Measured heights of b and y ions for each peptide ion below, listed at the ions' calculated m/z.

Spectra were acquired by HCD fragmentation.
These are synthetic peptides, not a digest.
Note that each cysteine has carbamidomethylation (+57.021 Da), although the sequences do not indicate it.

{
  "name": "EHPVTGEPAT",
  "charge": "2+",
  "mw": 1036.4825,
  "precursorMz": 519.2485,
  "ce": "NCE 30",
  "mz": [120.0655, 191.1026, 267.1088, 288.1554, 364.1616, 375.6745, 424.2009, 459.7194, 463.2299, 564.2776, 621.2991, 750.3417, 918.4316],
  "intensity": [42, 4, 37, 51, 4, 7, 18, 3, 11, 9, 5, 100, 20],
  "label": ["y1", "y2", "b2", "y3", "b3", "b7++", "b8++", "b9++", "b4", "b5", "b6", "b7", "b9"]
}

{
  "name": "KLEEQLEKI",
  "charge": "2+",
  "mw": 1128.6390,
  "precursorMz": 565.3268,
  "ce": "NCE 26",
  "mz": [132.1019, 242.1863, 260.1969, 371.2289, 389.2395, 499.7795, 500.2715, 501.2793, 502.3235, 628.3301, 630.3821, 741.4141, 759.4247, 870.4567, 888.4673, 998.5517, 1001.5513],
  "intensity": [11, 11, 45, 13, 9, 9, 13, 1, 7, 11, 8, 29, 11, 100, 42, 16, 39],
  "label": ["y1", "b2", "y2", "b3", "y3", "b8++", "b4", "y8++", "y4", "b5", "y5", "b6", "y6", "b7", "y7", "b8", "y8"]
}

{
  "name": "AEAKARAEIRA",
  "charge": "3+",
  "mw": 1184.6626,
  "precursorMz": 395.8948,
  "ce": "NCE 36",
  "mz": [201.0870, 246.1561, 314.1823, 349.7008, 358.2141, 359.2401, 393.7327, 457.7802, 488.2827, 493.2987, 548.8147, 557.8200, 559.3198, 627.3573, 698.3944],
  "intensity": [23, 2, 2, 2, 20, 35, 38, 100, 9, 83, 8, 37, 18, 26, 20],
  "label": ["b2", "y2", "b6++", "b7++", "y6++", "y3", "y7++", "y8++", "y4", "y9++", "b10++", "y10++", "y5", "b6", "b7"]
}